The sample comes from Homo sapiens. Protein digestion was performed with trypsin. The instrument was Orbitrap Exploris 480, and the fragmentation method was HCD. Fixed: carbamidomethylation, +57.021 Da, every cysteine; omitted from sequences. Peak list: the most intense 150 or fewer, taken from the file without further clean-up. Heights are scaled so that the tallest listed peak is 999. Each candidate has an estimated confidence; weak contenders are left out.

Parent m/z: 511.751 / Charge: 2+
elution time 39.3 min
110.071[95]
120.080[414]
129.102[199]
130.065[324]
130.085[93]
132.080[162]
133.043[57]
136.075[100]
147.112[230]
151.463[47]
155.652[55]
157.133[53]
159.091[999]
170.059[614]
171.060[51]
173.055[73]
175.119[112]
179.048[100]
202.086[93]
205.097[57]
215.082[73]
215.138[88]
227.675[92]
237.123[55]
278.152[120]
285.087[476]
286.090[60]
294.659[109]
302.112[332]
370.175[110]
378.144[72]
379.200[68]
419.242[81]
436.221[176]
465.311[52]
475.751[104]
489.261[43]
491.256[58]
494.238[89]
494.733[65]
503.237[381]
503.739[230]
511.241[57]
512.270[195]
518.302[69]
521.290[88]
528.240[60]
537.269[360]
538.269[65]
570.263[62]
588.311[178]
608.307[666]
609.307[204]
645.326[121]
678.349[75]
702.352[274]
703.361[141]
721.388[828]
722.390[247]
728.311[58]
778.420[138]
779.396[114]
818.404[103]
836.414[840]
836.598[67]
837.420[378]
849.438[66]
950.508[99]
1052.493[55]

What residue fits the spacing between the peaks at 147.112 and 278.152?
With a residue mass of 131.040, methionine (M) matches the gap of 131.040.

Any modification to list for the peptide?
Negative.

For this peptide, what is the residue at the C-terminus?
It is lysine (K).

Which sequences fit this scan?
WDLATGTMK
Posterior probability: 0.99

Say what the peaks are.
y1 = 147.112, y2 = 278.152, y3 = 379.200, y4 = 436.221, y5 = 537.269, y6 = 608.307, y7 = 721.388, y8 = 836.414, b2 = 302.112, y1-H2O = 129.102, y1-NH3 = 130.085, y8-H2O = 818.404, precursor-NH3^2+ = 503.237, immonium W = 159.091, precursor-NH3^2+ 13C = 503.739, y5 13C = 538.269, y6 13C = 609.307, y7 13C = 722.390, y8 13C = 837.420

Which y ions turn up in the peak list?
y1, y2, y3, y4, y5, y6, y7 and y8.

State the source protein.
Hemopexin (HPX, P02790), residues 170 to 178.

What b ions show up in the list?
b2.

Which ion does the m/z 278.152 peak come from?
The peak at m/z 278.152 is y2: the last 2 residues (MK), charge 1+.